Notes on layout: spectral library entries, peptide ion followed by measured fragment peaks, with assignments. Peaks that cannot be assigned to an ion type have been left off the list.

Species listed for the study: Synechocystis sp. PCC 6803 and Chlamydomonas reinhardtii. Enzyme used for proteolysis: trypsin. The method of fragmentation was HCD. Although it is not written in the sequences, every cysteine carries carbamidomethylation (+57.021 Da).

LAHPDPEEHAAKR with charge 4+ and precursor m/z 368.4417
469.246, 1000 [y8^2]
575.285, 352 [y10^2]
175.118, 232 [y1]
937.482, 215 [y8]
445.289, 197 [y4]
374.251, 161 [y3]
711.388, 147 [y6]
582.348, 112 [y5]
267.636, 99 [b5^2]
158.092, 74 [y1-NH3]
Match confidence: almost certain, 99%

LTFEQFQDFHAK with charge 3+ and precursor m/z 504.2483
120.080, 1000 [F immonium]
892.433, 403 [y7]
249.123, 391 [int. TF]
187.144, 324 [a2]
221.128, 283 [int. TF-CO]
355.209, 208 [y3]
218.150, 204 [y2]
745.359, 194 [y6]
728.337, 172 [y6-NH3]
502.276, 169 [y4]
215.139, 129 [b2]
129.102, 126 [y1-H2O]
Match confidence: almost certain, 99%

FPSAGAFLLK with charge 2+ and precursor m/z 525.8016
806.475, 1000 [y8]
120.081, 733 [F immonium]
452.267, 727 [y9^2]
260.197, 333 [y2]
217.133, 326 [a2]
129.102, 295 [y1-H2O]
719.442, 281 [y7]
147.112, 274 [y1]
373.280, 269 [y3]
245.128, 252 [b2]
903.524, 242 [y9]
185.091, 186 [int. PS]
Match confidence: almost certain, 99%

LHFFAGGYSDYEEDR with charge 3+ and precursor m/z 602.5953
136.075, 1000 [Y immonium]
730.366, 332 [b7]
913.349, 290 [y7]
711.294, 273 [y5]
548.230, 270 [y4]
419.188, 228 [y3]
826.321, 226 [y6]
175.119, 171 [y1]
251.149, 167 [b2]
290.145, 100 [y2]
Match confidence: almost certain, 99%